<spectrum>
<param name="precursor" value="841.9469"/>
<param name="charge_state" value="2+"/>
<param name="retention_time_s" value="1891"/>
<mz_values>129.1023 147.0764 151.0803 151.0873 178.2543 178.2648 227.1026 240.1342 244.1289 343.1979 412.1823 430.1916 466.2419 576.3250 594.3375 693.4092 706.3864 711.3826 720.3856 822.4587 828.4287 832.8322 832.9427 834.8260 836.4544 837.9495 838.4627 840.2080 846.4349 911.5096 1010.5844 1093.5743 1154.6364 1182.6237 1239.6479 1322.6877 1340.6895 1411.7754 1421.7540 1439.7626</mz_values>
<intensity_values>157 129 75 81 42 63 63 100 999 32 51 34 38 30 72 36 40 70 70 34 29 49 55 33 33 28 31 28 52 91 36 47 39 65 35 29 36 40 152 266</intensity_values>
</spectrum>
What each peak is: 244.13 is y2; 1439.76 is b13; 1421.75 is b13-H2O; 147.08 is y1; 240.13 is b2-H2O; 711.38 is b13-H2O 2+; 720.39 is b13 2+; 227.10 is y2-NH3; 832.94 is p-H2O 2+; 846.43 is b8; 412.18 is b4-H2O; 1093.57 is b10-H2O; 1411.78 is a13; 1154.64 is y10; 466.24 is internal-HQTV; 1340.69 is b12; 1239.65 is b11; 430.19 is b4; 343.20 is y3; 828.43 is b8-H2O; 1322.69 is b12-H2O
Shortlist:
1. EKGDVAFVKHQTVPQ, 99%
Modifications: none
Elemental formula: C75H119N21O23
Calculated monoisotopic mass: 1681.8788 Da
Precursor error: +0.3 ppm
Bond coverage: 7 of 14
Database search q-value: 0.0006
Protein: Serotransferrin (TF, P02787)
Position in protein: 545-559
Taxon: Homo sapiens
Order not shown by the fragments: E1-D4, A6-V8, K9-Q11

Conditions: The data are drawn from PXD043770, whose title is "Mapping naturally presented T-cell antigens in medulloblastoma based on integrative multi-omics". The sample is from Homo sapiens. Recorded for this sample: material: brain tumor tissue; clinical group: medulloblastoma; extract: HLA class II immunoprecipitation (Tü39 and L243). The peptides were not produced by a protease digestion step. Instrument: Orbitrap Fusion Lumos, HCD.